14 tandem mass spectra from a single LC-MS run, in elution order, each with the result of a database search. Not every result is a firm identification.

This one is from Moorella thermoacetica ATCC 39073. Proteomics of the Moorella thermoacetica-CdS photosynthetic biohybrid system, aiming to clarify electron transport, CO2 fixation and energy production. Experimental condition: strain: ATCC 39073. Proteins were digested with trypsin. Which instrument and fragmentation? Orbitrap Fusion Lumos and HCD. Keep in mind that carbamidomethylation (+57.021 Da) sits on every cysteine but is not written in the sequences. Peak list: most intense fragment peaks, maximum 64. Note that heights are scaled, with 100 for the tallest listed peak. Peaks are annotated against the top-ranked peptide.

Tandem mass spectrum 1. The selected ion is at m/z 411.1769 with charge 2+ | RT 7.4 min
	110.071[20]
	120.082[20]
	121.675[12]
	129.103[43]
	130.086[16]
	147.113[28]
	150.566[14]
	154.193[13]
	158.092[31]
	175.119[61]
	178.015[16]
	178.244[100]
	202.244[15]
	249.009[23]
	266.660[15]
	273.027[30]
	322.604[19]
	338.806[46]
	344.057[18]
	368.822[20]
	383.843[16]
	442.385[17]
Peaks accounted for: no assignments
Proposed peptide: no reliable match

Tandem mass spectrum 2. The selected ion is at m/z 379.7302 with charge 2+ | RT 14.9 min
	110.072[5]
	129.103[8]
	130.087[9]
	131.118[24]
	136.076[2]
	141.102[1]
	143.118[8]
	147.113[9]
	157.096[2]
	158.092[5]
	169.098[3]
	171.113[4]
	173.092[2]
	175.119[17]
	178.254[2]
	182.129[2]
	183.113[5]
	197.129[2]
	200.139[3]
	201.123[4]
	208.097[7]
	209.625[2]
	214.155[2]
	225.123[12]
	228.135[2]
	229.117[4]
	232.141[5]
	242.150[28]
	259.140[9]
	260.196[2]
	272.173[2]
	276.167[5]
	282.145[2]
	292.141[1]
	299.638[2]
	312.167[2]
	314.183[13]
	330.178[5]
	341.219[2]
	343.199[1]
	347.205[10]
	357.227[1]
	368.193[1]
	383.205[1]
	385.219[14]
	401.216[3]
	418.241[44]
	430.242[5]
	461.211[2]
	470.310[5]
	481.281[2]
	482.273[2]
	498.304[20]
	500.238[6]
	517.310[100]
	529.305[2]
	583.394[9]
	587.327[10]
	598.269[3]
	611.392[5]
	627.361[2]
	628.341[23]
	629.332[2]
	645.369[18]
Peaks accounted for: [(175.119, "y1+ +R"), (276.167, "y2+ +T"), (347.205, "y3+ +A"), (418.241, "y4+ +A"), (209.625, "y4++"), (517.310, "y5+ +V"), (645.369, "y6+ +Q"), (242.150, "b2+ +LQ"), (341.219, "b3+ +V"), (158.092, "y1-NH3+"), (259.140, "y2-NH3+"), (330.178, "y3-NH3+"), (401.216, "y4-NH3+"), (627.361, "y6-H2O+"), (628.341, "y6-NH3+"), (314.183, "y6-H2O++"), (225.123, "b2-NH3+"), (214.155, "a2+"), (143.118, "VA-CO internal"), (171.113, "VA internal"), (173.092, "AT internal"), (200.139, "QV-CO internal"), (228.135, "QV internal"), (343.199, "VAAT internal")]
Proposed peptide: LQVAATR (confidence 0.95)
Calculated monoisotopic mass: 757.4446 Da
Order not shown by the fragments: none

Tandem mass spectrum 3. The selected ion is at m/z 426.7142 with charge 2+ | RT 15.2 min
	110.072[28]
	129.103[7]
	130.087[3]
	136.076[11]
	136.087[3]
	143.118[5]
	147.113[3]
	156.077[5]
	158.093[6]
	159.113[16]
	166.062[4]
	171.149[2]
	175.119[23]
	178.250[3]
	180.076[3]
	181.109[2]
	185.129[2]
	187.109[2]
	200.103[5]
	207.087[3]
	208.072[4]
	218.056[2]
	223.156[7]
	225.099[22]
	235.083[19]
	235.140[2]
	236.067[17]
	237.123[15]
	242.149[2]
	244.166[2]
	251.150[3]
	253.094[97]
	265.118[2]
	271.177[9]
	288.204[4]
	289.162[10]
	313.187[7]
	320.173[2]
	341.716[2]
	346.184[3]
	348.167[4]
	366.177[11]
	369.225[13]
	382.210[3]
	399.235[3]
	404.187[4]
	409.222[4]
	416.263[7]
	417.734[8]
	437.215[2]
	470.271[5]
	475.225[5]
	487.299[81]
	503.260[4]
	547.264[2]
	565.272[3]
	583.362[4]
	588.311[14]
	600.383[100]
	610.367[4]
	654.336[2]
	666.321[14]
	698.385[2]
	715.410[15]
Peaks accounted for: [(175.119, "y1+ +R"), (346.184, "y3+ +NG"), (475.225, "y4+ +E"), (588.311, "y5+ +I"), (265.118, "b2+ +TY"), (158.093, "y1-NH3+"), (237.123, "a2+"), (136.076, "immonium Y")]
Proposed peptide: TYIENGR (confidence 0.55) / SVYVDNR (confidence 0.10)
Another precursor seems to contribute: DHIAQLR, charge 2, m/z 426.74; its peaks: b2+ 253.094, y2+ 288.204, b3+ 366.177, y3+ 416.263, b4+ 437.215, y4+ 487.299, b5+ 565.272, y5+ 600.383

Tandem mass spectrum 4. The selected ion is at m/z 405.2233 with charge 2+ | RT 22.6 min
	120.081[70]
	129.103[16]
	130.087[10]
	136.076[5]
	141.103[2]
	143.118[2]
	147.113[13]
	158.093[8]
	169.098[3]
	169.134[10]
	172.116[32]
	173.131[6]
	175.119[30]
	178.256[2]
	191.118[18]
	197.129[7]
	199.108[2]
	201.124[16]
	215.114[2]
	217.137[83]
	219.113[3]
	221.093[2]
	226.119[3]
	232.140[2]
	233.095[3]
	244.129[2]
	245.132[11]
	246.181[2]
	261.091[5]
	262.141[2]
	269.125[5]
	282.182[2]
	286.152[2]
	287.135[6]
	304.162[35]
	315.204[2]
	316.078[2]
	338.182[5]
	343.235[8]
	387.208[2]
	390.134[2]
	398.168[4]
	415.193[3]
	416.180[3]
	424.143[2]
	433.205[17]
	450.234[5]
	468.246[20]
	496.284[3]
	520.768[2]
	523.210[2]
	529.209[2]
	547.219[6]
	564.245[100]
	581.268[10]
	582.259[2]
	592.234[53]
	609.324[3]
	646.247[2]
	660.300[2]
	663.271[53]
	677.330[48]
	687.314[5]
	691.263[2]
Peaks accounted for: no assignments
Proposed peptide: no reliable match

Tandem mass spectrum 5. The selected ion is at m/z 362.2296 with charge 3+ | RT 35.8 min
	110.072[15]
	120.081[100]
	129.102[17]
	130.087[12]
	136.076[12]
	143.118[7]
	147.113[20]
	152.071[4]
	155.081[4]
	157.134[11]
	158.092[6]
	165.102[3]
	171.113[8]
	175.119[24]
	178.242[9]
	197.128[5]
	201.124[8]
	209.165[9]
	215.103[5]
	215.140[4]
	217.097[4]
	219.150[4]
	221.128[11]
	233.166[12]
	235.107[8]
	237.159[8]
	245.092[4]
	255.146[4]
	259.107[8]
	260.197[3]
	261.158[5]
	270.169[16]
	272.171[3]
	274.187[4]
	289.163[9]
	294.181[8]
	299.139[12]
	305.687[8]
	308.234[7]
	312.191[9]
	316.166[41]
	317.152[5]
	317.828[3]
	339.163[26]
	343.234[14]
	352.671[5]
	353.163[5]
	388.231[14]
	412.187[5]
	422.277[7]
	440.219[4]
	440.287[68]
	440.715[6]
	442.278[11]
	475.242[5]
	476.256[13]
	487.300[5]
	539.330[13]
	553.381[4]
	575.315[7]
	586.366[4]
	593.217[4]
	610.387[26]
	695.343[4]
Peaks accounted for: no assignments
Proposed peptide: unidentified

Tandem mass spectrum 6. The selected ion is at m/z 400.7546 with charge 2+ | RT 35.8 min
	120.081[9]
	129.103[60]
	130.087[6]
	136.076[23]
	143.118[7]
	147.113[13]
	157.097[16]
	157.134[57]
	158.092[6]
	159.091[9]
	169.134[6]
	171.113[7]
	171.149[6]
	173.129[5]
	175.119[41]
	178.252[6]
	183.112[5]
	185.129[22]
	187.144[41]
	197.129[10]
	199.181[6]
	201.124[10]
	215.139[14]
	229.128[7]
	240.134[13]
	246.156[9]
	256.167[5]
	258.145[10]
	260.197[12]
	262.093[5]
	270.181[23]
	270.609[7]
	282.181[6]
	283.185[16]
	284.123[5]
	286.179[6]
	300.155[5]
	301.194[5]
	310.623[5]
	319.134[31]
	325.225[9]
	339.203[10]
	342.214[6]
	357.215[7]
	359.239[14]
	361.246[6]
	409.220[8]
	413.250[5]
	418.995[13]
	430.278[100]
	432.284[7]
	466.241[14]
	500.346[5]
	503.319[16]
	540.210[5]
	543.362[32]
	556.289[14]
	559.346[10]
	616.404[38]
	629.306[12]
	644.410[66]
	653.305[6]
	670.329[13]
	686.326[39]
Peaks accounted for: [(175.119, "y1+ +R"), (246.156, "y2+ +A"), (359.239, "y3+ +L"), (430.278, "y4+ +A"), (543.362, "y5+ +I"), (644.410, "y6+ +T"), (157.097, "b2+ +GV"), (258.145, "b3+ +T"), (158.092, "y1-NH3+"), (229.128, "y2-NH3+"), (342.214, "y3-NH3+"), (413.250, "y4-NH3+"), (240.134, "b3-H2O+"), (129.103, "a2+"), (256.167, "ALA internal"), (286.179, "TIA internal")]
Proposed peptide: GVTIALAR (confidence 0.95)
Calculated monoisotopic mass: 799.4916 Da
Order not shown by the fragments: G1-V2
Another precursor seems to contribute: AILAATLK, charge 2, m/z 400.77; its peaks: y1+ 147.113, b2+ 185.129, y2+ 260.197, y3+ 361.246, y4+ 432.284, y5+ 503.319, y6+ 616.404

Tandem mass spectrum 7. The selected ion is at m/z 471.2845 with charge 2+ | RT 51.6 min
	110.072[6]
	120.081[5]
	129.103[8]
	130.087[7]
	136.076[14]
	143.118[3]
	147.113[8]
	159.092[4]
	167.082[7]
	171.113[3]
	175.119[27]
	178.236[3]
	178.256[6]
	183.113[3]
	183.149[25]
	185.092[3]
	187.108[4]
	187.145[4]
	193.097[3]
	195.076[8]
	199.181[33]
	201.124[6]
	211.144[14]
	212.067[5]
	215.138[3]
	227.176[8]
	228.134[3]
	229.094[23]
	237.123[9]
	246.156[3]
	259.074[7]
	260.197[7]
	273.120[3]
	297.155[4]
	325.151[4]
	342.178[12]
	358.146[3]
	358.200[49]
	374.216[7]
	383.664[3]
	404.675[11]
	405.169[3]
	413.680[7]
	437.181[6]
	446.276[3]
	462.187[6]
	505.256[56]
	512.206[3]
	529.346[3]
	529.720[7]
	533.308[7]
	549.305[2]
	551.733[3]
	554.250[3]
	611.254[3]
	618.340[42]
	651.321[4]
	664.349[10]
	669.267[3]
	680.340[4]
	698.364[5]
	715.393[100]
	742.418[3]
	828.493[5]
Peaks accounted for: [(175.119, "y1+ +R"), (246.156, "y2+ +A"), (374.216, "y3+ +Q"), (505.256, "y4+ +M"), (618.340, "y5+ +L"), (715.393, "y6+ +P"), (358.200, "y6++"), (227.176, "b2+ +IL"), (698.364, "y6-NH3+"), (199.181, "a2+"), (183.149, "LP-CO internal"), (211.144, "LP internal")]
Proposed peptide: ILPLMQAR (confidence 0.95)
Calculated monoisotopic mass: 940.5528 Da
Order not shown by the fragments: none

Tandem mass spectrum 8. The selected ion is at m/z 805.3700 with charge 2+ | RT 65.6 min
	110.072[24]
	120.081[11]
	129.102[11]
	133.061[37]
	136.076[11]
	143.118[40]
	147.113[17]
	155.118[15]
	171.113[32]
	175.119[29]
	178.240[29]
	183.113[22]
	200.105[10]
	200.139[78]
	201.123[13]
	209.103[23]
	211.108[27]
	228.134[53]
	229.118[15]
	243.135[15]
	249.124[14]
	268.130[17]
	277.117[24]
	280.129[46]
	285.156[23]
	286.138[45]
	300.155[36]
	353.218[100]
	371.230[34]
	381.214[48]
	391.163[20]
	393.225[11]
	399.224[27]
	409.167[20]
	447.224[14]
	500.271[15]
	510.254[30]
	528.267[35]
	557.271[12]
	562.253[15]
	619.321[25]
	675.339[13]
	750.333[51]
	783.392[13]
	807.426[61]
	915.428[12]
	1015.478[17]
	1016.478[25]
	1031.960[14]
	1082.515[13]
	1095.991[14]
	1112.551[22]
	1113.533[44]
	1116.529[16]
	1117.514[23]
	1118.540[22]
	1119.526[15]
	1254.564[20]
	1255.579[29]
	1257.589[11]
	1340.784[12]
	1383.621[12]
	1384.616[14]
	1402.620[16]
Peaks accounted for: no assignments
Proposed peptide: unknown

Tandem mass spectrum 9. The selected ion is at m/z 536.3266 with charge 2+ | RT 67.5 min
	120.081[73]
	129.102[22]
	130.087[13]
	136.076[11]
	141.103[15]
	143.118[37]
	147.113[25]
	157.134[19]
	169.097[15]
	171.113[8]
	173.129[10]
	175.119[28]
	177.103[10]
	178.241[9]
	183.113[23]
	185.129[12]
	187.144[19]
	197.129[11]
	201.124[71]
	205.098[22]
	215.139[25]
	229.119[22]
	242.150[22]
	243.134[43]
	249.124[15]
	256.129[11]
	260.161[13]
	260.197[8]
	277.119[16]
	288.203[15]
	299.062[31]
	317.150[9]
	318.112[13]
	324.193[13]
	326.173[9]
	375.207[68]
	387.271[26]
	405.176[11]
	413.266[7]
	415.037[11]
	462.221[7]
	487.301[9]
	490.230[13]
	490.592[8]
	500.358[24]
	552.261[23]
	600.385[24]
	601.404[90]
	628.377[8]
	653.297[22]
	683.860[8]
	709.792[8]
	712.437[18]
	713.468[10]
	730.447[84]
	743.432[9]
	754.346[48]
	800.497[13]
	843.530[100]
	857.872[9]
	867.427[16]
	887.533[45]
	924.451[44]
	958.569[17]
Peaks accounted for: [(175.119, "y1+ +R"), (487.301, "y4+ +QLA"), (600.385, "y5+ +L"), (713.468, "y6+ +L"), (800.497, "y7+ +S"), (887.533, "y8+ +S"), (958.569, "y9+ +A"), (185.129, "b2+ +LA"), (157.134, "a2+")]
Proposed peptide: LASSLLQLAR (confidence 0.90) / EVLETIVLR (confidence 0.05)
Calculated monoisotopic mass: 1070.6448 Da
Order not shown by the fragments: Q7-A9
Another precursor seems to contribute: FGLTYDPMK, charge 2, m/z 536.26; its peaks: y1+ 147.113, b2+ 205.098, y3+ 375.207, y4+ 490.230, y5+ 653.297, y6+ 754.346, y7+ 867.427, y8+ 924.451

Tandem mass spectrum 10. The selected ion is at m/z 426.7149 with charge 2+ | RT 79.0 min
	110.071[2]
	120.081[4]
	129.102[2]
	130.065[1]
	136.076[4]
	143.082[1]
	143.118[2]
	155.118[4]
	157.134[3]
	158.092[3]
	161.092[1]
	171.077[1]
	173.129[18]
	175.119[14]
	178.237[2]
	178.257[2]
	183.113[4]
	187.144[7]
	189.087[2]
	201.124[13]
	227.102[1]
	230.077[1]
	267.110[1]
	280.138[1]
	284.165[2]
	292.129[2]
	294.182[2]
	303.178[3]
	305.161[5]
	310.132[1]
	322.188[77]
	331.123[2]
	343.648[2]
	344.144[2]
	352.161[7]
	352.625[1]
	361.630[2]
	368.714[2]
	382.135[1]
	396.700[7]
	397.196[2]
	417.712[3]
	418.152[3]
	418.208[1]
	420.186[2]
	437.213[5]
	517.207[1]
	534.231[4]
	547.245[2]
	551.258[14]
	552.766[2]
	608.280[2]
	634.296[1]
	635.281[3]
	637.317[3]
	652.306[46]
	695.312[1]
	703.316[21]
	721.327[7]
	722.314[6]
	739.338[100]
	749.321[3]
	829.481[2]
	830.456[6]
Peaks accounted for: [(175.119, "y1+ +R"), (322.188, "y2+ +F"), (437.213, "y3+ +D"), (551.258, "y4+ +N"), (652.306, "y5+ +T"), (739.338, "y6+ +S"), (201.124, "b2+ +IS"), (158.092, "y1-NH3+"), (305.161, "y2-NH3+"), (420.186, "y3-NH3+"), (534.231, "y4-NH3+"), (634.296, "y5-H2O+"), (635.281, "y5-NH3+"), (721.327, "y6-H2O+"), (722.314, "y6-NH3+"), (183.113, "b2-H2O+"), (173.129, "a2+"), (417.712, "precursor-H2O++"), (161.092, "ST-CO internal"), (171.077, "ST-H2O internal"), (189.087, "ST internal"), (230.077, "ND internal"), (331.123, "TND internal"), (120.081, "immonium F")]
Proposed peptide: ISTNDFR (confidence 0.99)
Calculated monoisotopic mass: 851.4137 Da
Order not shown by the fragments: none

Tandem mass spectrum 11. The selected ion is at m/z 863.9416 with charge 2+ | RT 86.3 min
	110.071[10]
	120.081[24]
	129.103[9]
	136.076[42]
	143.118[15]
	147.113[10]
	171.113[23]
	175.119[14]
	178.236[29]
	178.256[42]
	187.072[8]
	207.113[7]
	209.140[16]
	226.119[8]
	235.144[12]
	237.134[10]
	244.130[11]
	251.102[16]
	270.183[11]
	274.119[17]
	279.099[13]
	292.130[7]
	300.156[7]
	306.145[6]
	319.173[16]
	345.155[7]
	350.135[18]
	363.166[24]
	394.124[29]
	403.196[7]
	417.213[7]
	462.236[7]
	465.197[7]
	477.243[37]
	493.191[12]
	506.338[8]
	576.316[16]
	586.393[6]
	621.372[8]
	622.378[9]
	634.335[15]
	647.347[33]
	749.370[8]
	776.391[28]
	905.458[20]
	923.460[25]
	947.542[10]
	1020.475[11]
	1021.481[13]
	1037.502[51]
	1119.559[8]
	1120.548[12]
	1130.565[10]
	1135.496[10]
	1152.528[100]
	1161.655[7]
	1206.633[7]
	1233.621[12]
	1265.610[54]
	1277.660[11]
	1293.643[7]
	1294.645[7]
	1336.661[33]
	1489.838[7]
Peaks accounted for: no assignments
Proposed peptide: no confident match

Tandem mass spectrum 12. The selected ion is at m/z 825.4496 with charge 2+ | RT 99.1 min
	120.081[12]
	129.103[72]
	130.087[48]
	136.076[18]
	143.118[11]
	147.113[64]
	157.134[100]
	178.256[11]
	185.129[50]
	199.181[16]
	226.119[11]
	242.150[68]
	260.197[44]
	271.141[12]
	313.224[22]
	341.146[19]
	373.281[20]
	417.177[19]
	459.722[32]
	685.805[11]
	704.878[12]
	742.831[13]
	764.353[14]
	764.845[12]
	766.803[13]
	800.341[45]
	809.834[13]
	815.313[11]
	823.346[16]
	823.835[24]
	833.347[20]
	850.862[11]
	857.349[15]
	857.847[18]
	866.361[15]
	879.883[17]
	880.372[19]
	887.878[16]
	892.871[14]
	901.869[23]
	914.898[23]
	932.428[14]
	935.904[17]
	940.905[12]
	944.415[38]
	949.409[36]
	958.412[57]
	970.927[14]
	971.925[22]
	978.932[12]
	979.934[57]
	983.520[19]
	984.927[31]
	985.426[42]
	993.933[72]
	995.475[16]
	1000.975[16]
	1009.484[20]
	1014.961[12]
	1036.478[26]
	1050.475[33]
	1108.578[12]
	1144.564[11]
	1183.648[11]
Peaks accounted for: [(147.113, "y1+ +K"), (983.520, "y8+"), (1183.648, "y10+ +SI"), (704.878, "y13++ +PGA"), (242.150, "b3+ +GIA"), (129.103, "y1-H2O+"), (130.087, "y1-NH3+"), (143.118, "a2+"), (120.081, "immonium F"), (136.076, "immonium Y")]
Proposed peptide: GIAPGASIYFQGLLDK (confidence 0.35)

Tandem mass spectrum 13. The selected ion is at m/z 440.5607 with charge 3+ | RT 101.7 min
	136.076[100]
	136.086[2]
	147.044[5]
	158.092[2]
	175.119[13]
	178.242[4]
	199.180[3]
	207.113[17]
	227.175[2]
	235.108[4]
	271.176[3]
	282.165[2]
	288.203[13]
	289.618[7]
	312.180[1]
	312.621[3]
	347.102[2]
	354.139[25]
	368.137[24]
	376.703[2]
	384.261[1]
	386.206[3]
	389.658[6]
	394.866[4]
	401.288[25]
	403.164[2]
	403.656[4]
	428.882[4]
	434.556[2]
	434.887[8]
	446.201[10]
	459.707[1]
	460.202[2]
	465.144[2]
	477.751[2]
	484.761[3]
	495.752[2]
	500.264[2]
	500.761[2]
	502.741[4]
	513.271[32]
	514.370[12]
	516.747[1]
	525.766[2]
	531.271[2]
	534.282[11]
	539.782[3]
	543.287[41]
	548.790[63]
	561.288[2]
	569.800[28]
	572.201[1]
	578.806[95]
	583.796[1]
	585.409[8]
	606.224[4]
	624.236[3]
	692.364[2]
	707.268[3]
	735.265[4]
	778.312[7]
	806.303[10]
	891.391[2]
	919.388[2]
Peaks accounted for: no assignments
Proposed peptide: no reliable match

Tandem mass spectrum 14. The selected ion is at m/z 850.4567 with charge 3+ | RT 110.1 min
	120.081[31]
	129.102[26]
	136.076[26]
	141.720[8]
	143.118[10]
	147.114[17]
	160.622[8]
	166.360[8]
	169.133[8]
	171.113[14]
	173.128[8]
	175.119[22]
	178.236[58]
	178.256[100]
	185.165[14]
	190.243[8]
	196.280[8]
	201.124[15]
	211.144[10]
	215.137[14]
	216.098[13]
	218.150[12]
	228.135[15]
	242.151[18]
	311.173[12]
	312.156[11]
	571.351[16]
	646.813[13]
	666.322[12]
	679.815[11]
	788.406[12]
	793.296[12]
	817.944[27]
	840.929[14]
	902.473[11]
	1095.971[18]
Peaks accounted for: no assignments
Proposed peptide: no reliable match